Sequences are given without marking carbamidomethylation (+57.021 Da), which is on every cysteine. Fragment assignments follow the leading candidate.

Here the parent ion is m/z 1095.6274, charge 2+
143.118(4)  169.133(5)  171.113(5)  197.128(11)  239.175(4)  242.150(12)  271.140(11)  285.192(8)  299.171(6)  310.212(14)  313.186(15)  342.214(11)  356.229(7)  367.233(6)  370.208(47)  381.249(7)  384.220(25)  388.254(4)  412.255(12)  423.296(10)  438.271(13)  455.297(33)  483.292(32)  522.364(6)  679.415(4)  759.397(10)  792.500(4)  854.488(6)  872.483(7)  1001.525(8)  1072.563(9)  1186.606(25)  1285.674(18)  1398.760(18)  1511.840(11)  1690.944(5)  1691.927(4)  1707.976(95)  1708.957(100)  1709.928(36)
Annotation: [(388.254, "y4"), (759.397, "y7 +NQE"), (872.483, "y8 +I"), (1001.525, "y9 +E"), (1072.563, "y10 +A"), (1186.606, "y11 +N"), (1285.674, "y12 +V"), (1398.760, "y13 +L"), (1511.840, "y14 +I"), (1707.976, "y16 +PV"), (854.488, "y16++"), (171.113, "b2 +AV"), (242.150, "b3 +A"), (313.186, "b4 +A"), (370.208, "b5 +G"), (483.292, "b6 +I"), (679.415, "b8 +PV"), (792.500, "b9 +I"), (1690.944, "y16-NH3"), (143.118, "a2"), (285.192, "a4"), (342.214, "a5"), (455.297, "a6"), (169.133, "PV-CO internal"), (197.128, "PV internal"), (299.171, "VAAG internal"), (310.212, "IPV internal"), (367.233, "GIPV internal"), (423.296, "IPVI internal"), (522.364, "PVILV internal")]
Candidates, best first:
* AVAAGIPVILVNAEINQEGLAK, very high
Matched intensity: 67% | Backbone bonds with an ion: 14 of 21 | Observed mass: 2189.240 Da

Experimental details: Digestion protease: trypsin. Measured on Orbitrap Exploris 480 (HCD).